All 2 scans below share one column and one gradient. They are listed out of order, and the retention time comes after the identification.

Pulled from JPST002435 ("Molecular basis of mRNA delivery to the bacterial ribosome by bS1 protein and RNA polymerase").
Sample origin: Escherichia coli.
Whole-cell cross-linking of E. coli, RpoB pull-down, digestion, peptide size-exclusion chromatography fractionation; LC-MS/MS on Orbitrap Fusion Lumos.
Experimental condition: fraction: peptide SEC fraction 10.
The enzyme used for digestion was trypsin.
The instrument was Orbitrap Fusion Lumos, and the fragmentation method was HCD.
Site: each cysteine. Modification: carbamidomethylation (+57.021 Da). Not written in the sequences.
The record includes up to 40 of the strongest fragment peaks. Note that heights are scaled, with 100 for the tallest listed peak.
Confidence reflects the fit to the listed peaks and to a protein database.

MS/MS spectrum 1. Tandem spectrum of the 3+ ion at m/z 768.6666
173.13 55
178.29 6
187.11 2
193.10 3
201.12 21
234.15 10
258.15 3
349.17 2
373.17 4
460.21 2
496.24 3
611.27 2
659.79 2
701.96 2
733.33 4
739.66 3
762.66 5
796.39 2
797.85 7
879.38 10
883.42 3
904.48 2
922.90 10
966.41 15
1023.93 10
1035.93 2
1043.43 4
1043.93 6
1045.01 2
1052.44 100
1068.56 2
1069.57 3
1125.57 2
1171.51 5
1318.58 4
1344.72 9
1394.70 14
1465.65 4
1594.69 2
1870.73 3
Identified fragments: [(234.15, "y2"), (349.17, "y3"), (496.24, "y4"), (611.27, "y5"), (796.39, "y7"), (883.42, "y8"), (1171.51, "y10"), (1318.58, "y11"), (659.79, "y11++"), (1465.65, "y12"), (733.33, "y12++"), (1594.69, "y13"), (797.85, "y13++"), (879.38, "y14++"), (922.90, "y15++"), (966.41, "y16++"), (1023.93, "y17++"), (1052.44, "y18++"), (701.96, "y18+++"), (739.66, "y19+++"), (201.12, "b2"), (258.15, "b3"), (373.17, "b4"), (460.21, "b5"), (1035.93, "b18++"), (1043.43, "y18-H2O++"), (1043.93, "y18-NH3++"), (173.13, "a2"), (762.66, "p-H2O+++")]
Proposed sequence: SLGDSSYEFFCQSGKDFDSK
Match confidence: 0.99
tR = 70.2 min

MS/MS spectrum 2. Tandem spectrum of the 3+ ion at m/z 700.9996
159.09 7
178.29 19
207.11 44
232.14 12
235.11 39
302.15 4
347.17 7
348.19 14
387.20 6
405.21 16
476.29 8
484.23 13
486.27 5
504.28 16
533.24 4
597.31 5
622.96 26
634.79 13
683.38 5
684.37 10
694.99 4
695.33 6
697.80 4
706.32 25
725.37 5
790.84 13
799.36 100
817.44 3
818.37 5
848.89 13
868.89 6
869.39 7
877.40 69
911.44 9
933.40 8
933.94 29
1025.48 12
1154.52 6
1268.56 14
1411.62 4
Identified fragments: [(232.14, "y2"), (347.17, "y3"), (484.23, "y4"), (597.31, "y5"), (725.37, "y6"), (911.44, "y8"), (1025.48, "y9"), (1154.52, "y10"), (1268.56, "y11"), (634.79, "y11++"), (1411.62, "y12"), (706.32, "y12++"), (799.36, "y13++"), (848.89, "y14++"), (877.40, "y15++"), (933.94, "y16++"), (622.96, "y16+++"), (235.11, "b2"), (348.19, "b3"), (405.21, "b4"), (504.28, "b5"), (697.80, "y12-NH3++"), (790.84, "y13-NH3++"), (387.20, "b4-H2O"), (486.27, "b5-H2O"), (207.11, "a2"), (476.29, "a5"), (694.99, "p-H2O+++"), (695.33, "p-NH3+++"), (159.09, "imm(W)")]
Proposed sequence: SFLGVWE[Methyl]NENGEQIHDGR
Match confidence: 0.90
tR = 70.3 min